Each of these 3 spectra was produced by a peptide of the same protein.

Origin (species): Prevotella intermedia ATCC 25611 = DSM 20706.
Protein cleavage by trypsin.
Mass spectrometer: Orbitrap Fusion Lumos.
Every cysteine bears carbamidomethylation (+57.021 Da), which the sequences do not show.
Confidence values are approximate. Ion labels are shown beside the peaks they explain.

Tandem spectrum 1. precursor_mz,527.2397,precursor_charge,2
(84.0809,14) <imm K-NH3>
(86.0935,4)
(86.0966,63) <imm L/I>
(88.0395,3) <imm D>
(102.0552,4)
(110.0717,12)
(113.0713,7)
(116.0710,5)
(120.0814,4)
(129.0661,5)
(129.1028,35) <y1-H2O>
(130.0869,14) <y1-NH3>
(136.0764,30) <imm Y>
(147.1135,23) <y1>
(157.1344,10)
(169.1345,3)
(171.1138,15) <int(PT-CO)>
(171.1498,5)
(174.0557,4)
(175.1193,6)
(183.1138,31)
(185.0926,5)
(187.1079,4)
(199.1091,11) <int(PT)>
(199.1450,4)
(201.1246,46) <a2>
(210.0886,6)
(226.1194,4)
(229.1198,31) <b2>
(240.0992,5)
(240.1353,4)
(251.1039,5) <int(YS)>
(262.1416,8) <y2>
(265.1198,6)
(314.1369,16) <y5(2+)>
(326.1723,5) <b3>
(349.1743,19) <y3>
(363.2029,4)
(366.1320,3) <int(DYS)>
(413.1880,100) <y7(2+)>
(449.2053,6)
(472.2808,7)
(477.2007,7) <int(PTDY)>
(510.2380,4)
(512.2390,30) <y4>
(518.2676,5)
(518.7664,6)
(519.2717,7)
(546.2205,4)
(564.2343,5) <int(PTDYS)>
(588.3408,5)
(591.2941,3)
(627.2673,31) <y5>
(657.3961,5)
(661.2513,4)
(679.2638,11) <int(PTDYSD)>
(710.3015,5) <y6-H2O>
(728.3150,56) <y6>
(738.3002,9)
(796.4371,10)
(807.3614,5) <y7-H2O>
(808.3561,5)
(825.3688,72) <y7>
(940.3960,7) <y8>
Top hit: LDPTDYSDK
P(correct): 99%

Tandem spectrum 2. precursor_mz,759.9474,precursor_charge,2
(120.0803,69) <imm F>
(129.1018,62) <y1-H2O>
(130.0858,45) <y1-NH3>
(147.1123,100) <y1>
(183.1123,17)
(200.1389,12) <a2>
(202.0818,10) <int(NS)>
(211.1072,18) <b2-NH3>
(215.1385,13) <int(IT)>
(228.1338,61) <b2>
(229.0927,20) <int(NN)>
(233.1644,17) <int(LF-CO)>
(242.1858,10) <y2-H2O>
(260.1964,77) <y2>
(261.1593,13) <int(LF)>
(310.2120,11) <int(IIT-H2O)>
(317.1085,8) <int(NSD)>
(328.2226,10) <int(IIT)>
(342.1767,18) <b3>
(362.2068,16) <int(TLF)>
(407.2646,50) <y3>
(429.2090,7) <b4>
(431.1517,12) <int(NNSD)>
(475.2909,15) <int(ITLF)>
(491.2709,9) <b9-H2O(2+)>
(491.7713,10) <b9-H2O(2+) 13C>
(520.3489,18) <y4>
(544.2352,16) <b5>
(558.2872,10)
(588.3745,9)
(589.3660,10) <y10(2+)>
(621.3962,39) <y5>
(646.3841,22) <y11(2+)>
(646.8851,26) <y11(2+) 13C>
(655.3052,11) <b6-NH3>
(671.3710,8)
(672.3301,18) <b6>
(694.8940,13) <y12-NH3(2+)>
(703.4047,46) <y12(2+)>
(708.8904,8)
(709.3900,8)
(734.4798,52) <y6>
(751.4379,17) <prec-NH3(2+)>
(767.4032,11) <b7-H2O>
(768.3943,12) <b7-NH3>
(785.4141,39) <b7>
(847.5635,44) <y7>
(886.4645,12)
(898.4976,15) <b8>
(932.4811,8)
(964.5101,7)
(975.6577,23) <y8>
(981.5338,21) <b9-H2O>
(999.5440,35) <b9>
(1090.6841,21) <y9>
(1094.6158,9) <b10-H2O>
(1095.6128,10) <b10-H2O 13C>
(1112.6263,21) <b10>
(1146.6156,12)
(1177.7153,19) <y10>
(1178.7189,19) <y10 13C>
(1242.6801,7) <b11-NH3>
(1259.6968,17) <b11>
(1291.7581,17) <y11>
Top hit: INNSDKIITLFIK
P(correct): 99%

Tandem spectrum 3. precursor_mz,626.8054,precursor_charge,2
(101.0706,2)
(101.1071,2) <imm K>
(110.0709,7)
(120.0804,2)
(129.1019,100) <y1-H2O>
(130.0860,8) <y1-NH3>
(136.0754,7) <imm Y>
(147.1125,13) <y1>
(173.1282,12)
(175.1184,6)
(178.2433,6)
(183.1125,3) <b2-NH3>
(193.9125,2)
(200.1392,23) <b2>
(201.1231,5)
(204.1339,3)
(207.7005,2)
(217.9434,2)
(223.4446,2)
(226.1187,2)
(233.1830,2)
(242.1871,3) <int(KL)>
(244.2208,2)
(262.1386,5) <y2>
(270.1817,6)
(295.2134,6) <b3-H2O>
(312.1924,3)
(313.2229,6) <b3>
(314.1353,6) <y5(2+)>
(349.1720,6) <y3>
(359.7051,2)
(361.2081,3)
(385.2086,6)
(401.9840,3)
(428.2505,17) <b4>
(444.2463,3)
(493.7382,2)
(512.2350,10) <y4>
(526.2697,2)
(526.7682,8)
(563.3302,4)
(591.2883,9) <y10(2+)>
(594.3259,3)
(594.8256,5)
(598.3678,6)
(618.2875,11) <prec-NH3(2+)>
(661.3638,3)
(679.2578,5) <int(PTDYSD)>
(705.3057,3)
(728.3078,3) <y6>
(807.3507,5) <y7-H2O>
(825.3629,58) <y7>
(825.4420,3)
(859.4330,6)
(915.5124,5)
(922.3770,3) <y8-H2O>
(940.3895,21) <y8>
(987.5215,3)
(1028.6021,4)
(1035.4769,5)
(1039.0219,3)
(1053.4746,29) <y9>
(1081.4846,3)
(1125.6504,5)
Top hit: AKLDPTDYSDK
P(correct): 99%

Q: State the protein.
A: Fimbrillin family protein (CLI71_02065, A0A2A6EHP1).

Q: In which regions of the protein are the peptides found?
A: INNSDKIITLFIK (221-233), AKLDPTDYSDK (300-310), LDPTDYSDK (302-310).

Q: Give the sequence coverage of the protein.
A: In residues: 24 of 528, or 5%.